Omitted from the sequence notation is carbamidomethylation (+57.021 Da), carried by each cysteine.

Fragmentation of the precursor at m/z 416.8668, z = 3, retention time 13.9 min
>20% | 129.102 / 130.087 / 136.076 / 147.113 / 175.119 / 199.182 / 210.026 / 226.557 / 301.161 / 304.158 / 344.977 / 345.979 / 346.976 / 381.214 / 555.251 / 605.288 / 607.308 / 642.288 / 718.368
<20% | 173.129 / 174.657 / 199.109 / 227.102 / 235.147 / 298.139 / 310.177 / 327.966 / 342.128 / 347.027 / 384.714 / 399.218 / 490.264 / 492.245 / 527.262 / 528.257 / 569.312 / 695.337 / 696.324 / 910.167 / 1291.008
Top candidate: SGRPEDPEAYK
Match confidence: 99%
PTMs: none
Calculated monoisotopic mass: 1247.5782 Da
Precursor mass error: +0.3 ppm
Source protein: AB hydrolase-1 domain-containing protein (FOMPIDRAFT_1050053, S8E5K1)
Order not shown by the fragments: S1-R3, P4-E5, P7-E8
Interpreted peaks: 129.102 y1-H2O, 130.087 y1-NH3, 136.076 imm. Y, 147.113 y1, 298.139 int PEA, 301.161 b3, 304.158 y5 2+, 310.177 y2, 342.128 int PED, 381.214 y3, 492.245 y4-H2O, 527.262 b5, 607.308 y5, 642.288 b6

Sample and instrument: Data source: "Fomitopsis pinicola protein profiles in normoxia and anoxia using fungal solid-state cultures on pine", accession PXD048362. Sample organism: Fomitopsis pinicola. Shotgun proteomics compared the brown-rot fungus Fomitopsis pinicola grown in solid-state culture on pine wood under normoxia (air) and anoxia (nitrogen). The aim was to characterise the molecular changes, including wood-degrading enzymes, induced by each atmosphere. Digestion enzyme: trypsin. The spectra were recorded on Orbitrap Exploris 480.